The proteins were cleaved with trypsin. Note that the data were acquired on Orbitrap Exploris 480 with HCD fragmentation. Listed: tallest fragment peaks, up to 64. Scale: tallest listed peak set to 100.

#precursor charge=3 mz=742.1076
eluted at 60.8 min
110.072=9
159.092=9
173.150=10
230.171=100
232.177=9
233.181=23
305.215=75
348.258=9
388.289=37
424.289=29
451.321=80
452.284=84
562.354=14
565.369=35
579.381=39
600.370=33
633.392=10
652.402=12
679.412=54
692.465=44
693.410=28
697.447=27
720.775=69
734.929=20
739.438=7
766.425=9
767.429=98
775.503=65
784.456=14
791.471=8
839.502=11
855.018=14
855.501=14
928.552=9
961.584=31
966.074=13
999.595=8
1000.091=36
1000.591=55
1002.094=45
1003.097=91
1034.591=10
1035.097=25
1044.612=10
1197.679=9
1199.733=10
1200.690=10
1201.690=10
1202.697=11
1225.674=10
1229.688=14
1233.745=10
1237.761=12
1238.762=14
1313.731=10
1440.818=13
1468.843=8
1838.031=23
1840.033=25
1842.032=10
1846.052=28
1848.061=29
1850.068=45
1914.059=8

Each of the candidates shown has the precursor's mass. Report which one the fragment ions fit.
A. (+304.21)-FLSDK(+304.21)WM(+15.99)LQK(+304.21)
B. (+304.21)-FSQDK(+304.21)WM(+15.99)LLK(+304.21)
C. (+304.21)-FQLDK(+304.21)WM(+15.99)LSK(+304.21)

Option A, (+304.21)-FLSDK(+304.21)WM(+15.99)LQK(+304.21). b and y ions matched in the spectrum: 11 for A, 2 for B and 2 for C.

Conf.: 0.99
Peak assignments: 159.09 immonium W | 305.22 whole tag | 424.29 a1 | 451.32 y1 | 452.28 b1 | 562.35 y2-NH3 | 565.37 b2 | 579.38 y2 | 600.37 b5++ | 652.40 b3 | 692.47 y3 | 693.41 b6++ | 720.78 precursor-CH4SO+++ | 739.44 a4 | 766.43 K(+304.21)WM(+15.99) internal | 767.43 b4 | 775.50 y4-CH4SO | 839.50 y4 | 961.58 y5-CH4SO | 1199.73 b5 | 1468.84 b7-CH4SO